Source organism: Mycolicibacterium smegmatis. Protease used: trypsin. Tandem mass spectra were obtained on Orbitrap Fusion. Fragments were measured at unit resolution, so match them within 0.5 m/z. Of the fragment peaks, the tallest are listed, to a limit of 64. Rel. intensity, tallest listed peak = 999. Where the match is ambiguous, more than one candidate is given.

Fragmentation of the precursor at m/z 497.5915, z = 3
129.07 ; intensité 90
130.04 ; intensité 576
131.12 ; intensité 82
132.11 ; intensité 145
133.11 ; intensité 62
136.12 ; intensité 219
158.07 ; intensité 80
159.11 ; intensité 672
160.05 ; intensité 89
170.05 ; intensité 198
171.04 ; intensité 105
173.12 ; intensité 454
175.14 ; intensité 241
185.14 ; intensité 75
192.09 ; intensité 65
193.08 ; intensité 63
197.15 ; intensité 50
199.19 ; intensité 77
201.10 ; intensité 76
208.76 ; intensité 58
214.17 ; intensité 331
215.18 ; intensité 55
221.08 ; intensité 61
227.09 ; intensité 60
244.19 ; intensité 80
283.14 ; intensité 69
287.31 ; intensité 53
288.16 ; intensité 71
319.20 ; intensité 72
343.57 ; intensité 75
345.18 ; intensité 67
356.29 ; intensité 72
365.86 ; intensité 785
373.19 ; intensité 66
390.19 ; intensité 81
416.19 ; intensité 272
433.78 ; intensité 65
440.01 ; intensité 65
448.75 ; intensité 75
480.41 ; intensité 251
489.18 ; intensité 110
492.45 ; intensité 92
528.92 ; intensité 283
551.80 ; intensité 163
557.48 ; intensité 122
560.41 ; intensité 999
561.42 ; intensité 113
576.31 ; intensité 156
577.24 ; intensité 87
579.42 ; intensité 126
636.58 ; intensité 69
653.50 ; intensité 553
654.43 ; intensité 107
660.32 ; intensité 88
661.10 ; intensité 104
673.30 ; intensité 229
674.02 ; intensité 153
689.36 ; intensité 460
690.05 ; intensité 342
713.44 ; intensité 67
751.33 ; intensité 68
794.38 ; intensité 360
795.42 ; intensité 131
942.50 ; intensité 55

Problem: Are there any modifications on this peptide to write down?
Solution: No modifications to list.

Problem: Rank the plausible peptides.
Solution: IGYTPEQEELRR - 99%

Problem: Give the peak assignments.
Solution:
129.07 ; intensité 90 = unknown
130.04 ; intensité 576 = unknown
131.12 ; intensité 82 = unknown
132.11 ; intensité 145 = unknown
133.11 ; intensité 62 = unknown
136.12 ; intensité 219 = Imm-Y
158.07 ; intensité 80 = y1-NH3
159.11 ; intensité 672 = unknown
160.05 ; intensité 89 = unknown
170.05 ; intensité 198 = unknown
171.04 ; intensité 105 = unknown
173.12 ; intensité 454 = unknown
175.14 ; intensité 241 = y1
185.14 ; intensité 75 = unknown
192.09 ; intensité 65 = unknown
193.08 ; intensité 63 = unknown
197.15 ; intensité 50 = unknown
199.19 ; intensité 77 = unknown
201.10 ; intensité 76 = unknown
208.76 ; intensité 58 = unknown
214.17 ; intensité 331 = unknown
215.18 ; intensité 55 = unknown
221.08 ; intensité 61 = unknown
227.09 ; intensité 60 = unknown
244.19 ; intensité 80 = unknown
283.14 ; intensité 69 = unknown
287.31 ; intensité 53 = y4(2+)
288.16 ; intensité 71 = unknown
319.20 ; intensité 72 = unknown
343.57 ; intensité 75 = unknown
345.18 ; intensité 67 = unknown
356.29 ; intensité 72 = unknown
365.86 ; intensité 785 = unknown
373.19 ; intensité 66 = unknown
390.19 ; intensité 81 = unknown
416.19 ; intensité 272 = y6(2+)
433.78 ; intensité 65 = unknown
440.01 ; intensité 65 = unknown
448.75 ; intensité 75 = unknown
480.41 ; intensité 251 = y7(2+)
489.18 ; intensité 110 = unknown
492.45 ; intensité 92 = unknown
528.92 ; intensité 283 = y8(2+)
551.80 ; intensité 163 = unknown
557.48 ; intensité 122 = unknown
560.41 ; intensité 999 = unknown
561.42 ; intensité 113 = unknown
576.31 ; intensité 156 = unknown
577.24 ; intensité 87 = unknown
579.42 ; intensité 126 = y9(2+)
636.58 ; intensité 69 = unknown
653.50 ; intensité 553 = unknown
654.43 ; intensité 107 = unknown
660.32 ; intensité 88 = unknown
661.10 ; intensité 104 = y10(2+)
673.30 ; intensité 229 = unknown
674.02 ; intensité 153 = unknown
689.36 ; intensité 460 = y11(2+)
690.05 ; intensité 342 = unknown
713.44 ; intensité 67 = unknown
751.33 ; intensité 68 = unknown
794.38 ; intensité 360 = unknown
795.42 ; intensité 131 = unknown
942.50 ; intensité 55 = y7-NH3

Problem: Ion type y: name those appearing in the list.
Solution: y1, y4, y6, y7, y8, y9, y10 and y11.